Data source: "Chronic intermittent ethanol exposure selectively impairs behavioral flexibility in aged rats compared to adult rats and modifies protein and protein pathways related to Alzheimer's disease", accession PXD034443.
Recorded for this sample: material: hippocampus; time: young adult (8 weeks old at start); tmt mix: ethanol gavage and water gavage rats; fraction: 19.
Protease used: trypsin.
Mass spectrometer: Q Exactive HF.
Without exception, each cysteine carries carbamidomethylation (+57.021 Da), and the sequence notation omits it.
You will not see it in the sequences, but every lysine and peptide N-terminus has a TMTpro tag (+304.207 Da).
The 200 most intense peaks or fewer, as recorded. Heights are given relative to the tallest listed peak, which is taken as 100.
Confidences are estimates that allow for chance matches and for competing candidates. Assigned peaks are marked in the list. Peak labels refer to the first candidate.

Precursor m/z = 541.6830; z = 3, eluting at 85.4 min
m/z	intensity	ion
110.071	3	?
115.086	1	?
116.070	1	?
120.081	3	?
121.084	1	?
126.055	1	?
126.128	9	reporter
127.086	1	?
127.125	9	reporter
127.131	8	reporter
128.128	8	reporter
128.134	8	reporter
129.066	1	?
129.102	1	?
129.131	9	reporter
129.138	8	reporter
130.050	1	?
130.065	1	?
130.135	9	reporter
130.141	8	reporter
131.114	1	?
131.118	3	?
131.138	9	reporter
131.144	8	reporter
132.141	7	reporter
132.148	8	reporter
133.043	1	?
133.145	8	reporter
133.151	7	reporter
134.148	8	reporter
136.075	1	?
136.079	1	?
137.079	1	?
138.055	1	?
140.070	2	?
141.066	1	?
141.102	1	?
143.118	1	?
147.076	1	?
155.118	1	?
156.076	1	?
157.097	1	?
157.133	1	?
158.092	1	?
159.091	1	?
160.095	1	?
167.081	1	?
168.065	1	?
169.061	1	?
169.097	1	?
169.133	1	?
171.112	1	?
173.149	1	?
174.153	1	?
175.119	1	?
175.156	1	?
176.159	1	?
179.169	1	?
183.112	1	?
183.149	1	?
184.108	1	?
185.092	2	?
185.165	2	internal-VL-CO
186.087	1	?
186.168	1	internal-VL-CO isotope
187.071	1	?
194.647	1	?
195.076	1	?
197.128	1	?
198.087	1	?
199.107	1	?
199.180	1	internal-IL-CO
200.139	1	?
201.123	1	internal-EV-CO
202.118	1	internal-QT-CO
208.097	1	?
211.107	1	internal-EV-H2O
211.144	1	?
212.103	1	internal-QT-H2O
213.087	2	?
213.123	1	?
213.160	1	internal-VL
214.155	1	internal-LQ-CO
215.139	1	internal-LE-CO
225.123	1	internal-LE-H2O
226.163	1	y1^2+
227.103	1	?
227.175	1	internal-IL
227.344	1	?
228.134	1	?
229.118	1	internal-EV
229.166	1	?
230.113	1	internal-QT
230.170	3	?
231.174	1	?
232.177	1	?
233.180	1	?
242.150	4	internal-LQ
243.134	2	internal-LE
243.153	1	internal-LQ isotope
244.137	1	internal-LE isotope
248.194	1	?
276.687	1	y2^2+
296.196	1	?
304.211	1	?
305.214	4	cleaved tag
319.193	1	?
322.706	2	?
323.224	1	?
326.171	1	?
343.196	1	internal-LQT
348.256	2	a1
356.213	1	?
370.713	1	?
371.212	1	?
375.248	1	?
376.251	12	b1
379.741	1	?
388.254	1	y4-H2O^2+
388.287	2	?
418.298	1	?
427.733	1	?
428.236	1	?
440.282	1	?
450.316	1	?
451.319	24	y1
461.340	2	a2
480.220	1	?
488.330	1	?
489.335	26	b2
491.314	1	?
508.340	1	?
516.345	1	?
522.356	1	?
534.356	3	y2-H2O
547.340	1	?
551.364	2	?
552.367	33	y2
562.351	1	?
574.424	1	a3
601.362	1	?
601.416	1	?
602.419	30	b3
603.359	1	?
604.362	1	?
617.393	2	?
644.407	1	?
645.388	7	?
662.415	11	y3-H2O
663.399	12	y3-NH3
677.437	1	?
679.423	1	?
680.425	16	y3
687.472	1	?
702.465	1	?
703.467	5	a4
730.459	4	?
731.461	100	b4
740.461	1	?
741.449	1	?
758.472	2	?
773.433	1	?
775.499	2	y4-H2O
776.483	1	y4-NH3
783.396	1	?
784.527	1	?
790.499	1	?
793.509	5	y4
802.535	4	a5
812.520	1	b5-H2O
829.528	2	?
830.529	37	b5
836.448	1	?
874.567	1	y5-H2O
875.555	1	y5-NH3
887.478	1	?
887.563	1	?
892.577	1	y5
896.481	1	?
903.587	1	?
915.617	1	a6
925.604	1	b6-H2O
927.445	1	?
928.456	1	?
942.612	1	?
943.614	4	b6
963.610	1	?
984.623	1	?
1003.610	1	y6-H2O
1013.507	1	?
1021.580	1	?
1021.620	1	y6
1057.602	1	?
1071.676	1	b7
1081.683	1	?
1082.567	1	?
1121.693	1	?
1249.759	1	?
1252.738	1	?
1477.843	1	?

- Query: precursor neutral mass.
  1622.027 Da [(m/z − 1.00728) × 3].

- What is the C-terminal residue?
  Lysine (K).

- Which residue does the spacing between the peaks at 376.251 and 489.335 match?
  The observed gap, 113.084, agrees with the residue mass of leucine or isoleucine (L/I), 113.084.

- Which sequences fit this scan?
  AILEVLQTK
Match probability: 99%